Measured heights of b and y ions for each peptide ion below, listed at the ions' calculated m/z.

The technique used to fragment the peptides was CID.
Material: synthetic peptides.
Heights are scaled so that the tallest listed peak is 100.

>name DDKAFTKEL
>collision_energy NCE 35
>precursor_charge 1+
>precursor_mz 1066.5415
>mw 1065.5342
# m/z,интенсивность [%],отнесение
359.156,5.4,b3
389.239,4.1,y3
430.193,21.6,b4
490.287,12.2,y4
577.262,45.9,b5
637.356,20.3,y5
678.309,47.3,b6
708.393,21.6,y6
806.404,97.3,b7
836.488,100.0,y7
935.447,90.5,b8
951.515,62.2,y8

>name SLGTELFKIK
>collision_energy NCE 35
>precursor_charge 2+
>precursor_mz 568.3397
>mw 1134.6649
# m/z,интенсивность [%],отнесение
201.123,13.9,b2
258.145,5.6,b3
260.197,11.1,y2
359.193,8.3,b4
388.292,16.7,y3
389.247,8.3,y6²⁺
438.745,2.8,b8²⁺
439.771,13.9,y7²⁺
468.282,100.0,y8²⁺
488.235,11.1,b5
495.287,5.6,b9²⁺
524.824,27.8,y9²⁺
535.360,41.7,y4
601.319,5.6,b6
648.444,36.1,y5
748.388,8.3,b7
777.487,33.3,y6
876.483,16.7,b8
878.535,19.4,y7
935.556,97.2,y8
989.567,41.7,b9

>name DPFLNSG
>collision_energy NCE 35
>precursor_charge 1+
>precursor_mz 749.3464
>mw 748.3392
# m/z,интенсивность [%],отнесение
277.114,2.0,y3
360.155,83.0,b3
390.198,6.0,y4
473.239,100.0,b4
537.267,13.0,y5
587.282,94.0,b5
634.320,7.0,y6
674.314,98.0,b6

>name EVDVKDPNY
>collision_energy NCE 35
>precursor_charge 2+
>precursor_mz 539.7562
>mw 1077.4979
# m/z,интенсивность [%],отнесение
182.081,25.3,y1
229.118,11.0,b2
296.124,3.3,y2
344.145,4.4,b3
368.187,3.3,y6²⁺
392.198,2.2,b7²⁺
393.177,25.3,y3
425.701,69.2,y7²⁺
443.214,8.8,b4
449.219,40.6,b8²⁺
475.235,4.4,y8²⁺
508.204,35.2,y4
571.309,1.1,b5
636.299,100.0,y5
686.336,6.6,b6
735.367,11.0,y6
783.388,2.2,b7
850.394,43.9,y7
897.431,11.0,b8

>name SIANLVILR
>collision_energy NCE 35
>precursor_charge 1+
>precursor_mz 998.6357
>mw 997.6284
# m/z,интенсивность [%],отнесение
288.203,5.7,y2
386.203,25.7,b4
401.287,31.4,y3
499.287,100.0,b5
500.355,31.4,y4
598.356,85.7,b6
613.440,68.6,y5
711.440,51.4,b7
727.482,31.4,y6
798.520,37.1,y7
824.524,22.9,b8
911.604,11.4,y8

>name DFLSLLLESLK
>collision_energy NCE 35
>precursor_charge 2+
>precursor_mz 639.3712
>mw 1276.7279
# m/z,интенсивность [%],отнесение
260.197,6.0,y2
263.103,38.0,b2
347.229,44.0,y3
376.187,29.0,b3
451.781,2.0,y8²⁺
463.219,20.0,b4
476.271,93.0,y4
508.324,19.0,y9²⁺
576.303,24.0,b5
581.858,2.0,y10²⁺
589.356,70.0,y5
689.387,52.0,b6
702.440,74.0,y6
802.471,73.0,b7
815.524,38.0,y7
902.556,100.0,y8
931.513,43.0,b8
1015.640,58.0,y9
1018.546,10.0,b9
1131.630,4.0,b10